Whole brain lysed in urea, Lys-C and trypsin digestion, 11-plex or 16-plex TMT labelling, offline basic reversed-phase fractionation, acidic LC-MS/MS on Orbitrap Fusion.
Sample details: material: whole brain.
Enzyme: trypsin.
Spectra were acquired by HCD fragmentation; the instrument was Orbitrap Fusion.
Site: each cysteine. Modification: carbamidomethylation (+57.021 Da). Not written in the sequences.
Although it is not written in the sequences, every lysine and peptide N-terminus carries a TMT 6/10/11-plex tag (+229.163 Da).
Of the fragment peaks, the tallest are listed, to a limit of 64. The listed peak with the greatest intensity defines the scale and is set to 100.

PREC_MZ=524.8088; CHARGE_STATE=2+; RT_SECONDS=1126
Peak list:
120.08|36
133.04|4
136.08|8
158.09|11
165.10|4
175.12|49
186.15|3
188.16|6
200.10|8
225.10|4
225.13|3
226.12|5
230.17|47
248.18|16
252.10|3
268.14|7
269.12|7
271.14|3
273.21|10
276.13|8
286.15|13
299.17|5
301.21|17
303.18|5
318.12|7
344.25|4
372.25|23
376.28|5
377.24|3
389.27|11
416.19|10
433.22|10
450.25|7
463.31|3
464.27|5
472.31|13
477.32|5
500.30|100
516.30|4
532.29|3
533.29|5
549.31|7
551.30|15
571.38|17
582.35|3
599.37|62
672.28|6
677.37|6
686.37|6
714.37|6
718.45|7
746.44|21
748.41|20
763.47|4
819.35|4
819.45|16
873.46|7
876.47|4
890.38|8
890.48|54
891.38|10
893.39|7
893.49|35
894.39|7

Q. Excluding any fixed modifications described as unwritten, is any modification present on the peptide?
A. No modification to report.

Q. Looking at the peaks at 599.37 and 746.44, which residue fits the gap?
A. The spacing comes out at 147.07. That corresponds to phenylalanine (F), residue mass 147.07.

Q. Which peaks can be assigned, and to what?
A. b(3) 500.30 | b(4) 599.37 | y(1) 175.12 | intact tag 230.17 | imm. F 120.08 | b(2) 372.25 | b(5) 746.44 | y(6) 748.41 | a(4) 571.38 | b(1) 301.21 | y(2)-NH3 286.15 | a(3) 472.31 | y(1)-NH3 158.09 | a(1) 273.21 | y(3)-NH3 433.22 | internal FQ 276.13 | internal AQ 200.10 | y(3) 450.25 | a(5) 718.45 | y(4) 549.31 | y(5) 677.37 | y(2) 303.18 | internal AQV 299.17 | a(2) 344.25 | prec-NH3++ 516.30 | b(4)-NH3 582.35 | y(4)-NH3 532.29

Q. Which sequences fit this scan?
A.
1) AAQVFQR [99%]

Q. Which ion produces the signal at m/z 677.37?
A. Identity of m/z 677.37: y(5) - the last 5 residues (QVFQR), charge 1+.

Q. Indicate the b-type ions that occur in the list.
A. b1, b2, b3, b4 and b5.

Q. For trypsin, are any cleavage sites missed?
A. Missed sites: 0.